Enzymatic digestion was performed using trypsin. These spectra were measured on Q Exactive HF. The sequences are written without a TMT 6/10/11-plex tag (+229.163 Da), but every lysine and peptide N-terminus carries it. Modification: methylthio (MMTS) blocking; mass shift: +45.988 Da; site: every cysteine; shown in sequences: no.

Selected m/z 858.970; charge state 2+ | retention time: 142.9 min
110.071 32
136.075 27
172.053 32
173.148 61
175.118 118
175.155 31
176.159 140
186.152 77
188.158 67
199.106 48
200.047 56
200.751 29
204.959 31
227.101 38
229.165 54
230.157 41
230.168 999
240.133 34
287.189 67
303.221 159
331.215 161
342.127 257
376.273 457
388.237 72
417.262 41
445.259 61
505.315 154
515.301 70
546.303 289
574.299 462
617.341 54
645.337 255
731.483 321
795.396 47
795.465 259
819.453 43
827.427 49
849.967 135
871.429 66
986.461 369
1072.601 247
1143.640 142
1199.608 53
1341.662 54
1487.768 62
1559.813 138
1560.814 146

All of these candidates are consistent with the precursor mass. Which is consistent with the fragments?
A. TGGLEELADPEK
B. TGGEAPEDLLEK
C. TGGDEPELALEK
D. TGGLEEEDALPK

Chosen: B (TGGEAPEDLLEK). How many b and y ions does each candidate match? 6 for A, 13 for B, 6 for C and 5 for D.

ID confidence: almost certain
Assignments: y(1) (376.27) | y(2) (505.32) | y(4) (731.48) | y(7) (1072.60) | y(8) (1143.64) | b(1) (331.22) | b(2) (388.24) | b(3) (445.26) | b(4) (574.30) | b(5) (645.34) | b(7) (871.43) | b(8) (986.46) | b(11) (1341.66) | a(1) (303.22) | a(3) (417.26) | a(4) (546.30) | a(5) (617.34) | prec-H2O++ (849.97) | PE-CO internal (199.11) | PE internal (227.10) | PED internal (342.13) | cleaved tag (230.17)